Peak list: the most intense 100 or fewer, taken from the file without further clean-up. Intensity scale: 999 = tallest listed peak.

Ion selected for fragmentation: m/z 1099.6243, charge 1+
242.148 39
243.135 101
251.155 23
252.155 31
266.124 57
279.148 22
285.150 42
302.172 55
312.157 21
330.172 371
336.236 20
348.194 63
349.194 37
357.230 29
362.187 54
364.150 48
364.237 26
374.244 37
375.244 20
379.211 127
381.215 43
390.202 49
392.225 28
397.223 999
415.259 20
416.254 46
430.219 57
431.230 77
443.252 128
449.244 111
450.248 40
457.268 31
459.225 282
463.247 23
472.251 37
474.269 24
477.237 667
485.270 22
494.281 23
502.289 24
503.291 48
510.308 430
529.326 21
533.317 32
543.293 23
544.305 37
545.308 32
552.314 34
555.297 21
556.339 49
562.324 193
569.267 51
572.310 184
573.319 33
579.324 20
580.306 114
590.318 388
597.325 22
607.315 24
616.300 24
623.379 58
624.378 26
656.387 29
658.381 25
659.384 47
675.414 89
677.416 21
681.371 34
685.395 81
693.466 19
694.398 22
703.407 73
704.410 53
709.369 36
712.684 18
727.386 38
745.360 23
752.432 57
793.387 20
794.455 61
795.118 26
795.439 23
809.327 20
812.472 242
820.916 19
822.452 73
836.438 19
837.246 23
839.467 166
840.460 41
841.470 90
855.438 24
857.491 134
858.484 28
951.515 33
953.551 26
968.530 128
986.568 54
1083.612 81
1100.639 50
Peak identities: [(397.223, "y3"), (510.308, "y4"), (623.379, "y5"), (752.432, "y6"), (839.467, "y7"), (348.194, "b3"), (477.237, "b4"), (590.318, "b5"), (703.407, "b6"), (840.460, "b7"), (968.530, "b8"), (242.148, "y2-H2O"), (379.211, "y3-H2O"), (459.225, "b4-H2O"), (572.310, "b5-H2O"), (685.395, "b6-H2O"), (822.452, "b7-H2O"), (951.515, "b8-NH3"), (449.244, "a4"), (562.324, "a5"), (675.414, "a6"), (812.472, "a7"), (243.135, "internal EI"), (251.155, "internal IH"), (266.124, "internal HQ"), (312.157, "internal ISE-H2O"), (330.172, "internal ISE"), (364.237, "internal IIH"), (443.252, "internal ISEI"), (450.248, "a4 iso1"), (573.319, "b5-H2O iso1"), (624.378, "y5 iso1"), (704.410, "b6 iso1")]
Match: FISEIIHQL (confidence 0.99)
PTMs: none; Calculated monoisotopic mass: 1098.6073 Da; Explained intensity: 69%; Bonds covered: 7 of 8; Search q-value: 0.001; From protein: Tripartite motif-containing protein 2 (TRIM2, Q9C040); Protein's organism: Homo sapiens; Order not shown by the fragments: F1-I2

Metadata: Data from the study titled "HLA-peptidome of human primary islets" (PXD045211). Sample source (organism): Homo sapiens. Sample details: material: pancreatic islets; clinical group: non-diabetic donor; treatment: none (untreated); extract: HLA class I-bound peptides (W6/32 immunoprecipitation). These peptides were analyzed without prior protease digestion. Acquisition was done on timsTOF SCP.